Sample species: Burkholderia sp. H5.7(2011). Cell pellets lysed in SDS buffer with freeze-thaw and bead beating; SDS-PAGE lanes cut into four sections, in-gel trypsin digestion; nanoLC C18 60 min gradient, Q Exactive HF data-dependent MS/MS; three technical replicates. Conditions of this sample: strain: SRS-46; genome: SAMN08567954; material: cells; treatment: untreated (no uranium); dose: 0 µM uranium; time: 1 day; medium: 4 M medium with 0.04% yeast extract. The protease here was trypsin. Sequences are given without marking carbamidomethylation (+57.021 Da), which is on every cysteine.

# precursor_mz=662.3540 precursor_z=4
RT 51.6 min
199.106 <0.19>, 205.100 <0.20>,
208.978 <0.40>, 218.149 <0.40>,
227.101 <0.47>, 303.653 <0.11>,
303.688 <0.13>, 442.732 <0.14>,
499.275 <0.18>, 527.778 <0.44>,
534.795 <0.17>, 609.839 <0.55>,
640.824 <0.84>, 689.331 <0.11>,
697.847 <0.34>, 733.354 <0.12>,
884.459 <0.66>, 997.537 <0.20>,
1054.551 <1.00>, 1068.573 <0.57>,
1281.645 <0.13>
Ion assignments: 1054.551 [y9], 640.824 [y11++], 884.459 [b8], 1068.573 [b10], 227.101 [internal PE], 527.778 [y9++], 218.149 [y2], 697.847 [y12++], 205.100 [a2], 997.537 [b9], 199.106 [internal PE-CO], 499.275 [b9++], 534.795 [b10++], 442.732 [b8++], 733.354 [y13++], 689.331 [y12-NH3++]
Likeliest peptide: TMGDRPLILALANPEPEIRPEDAK
How sure: fairly high
PTMs: none; Calculated monoisotopic mass: 2645.3847 Da; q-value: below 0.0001; Measured neutral mass: 2645.387 Da; Stretches of unproven order: T1-I8, P14-E15, P16-D22, A23-K24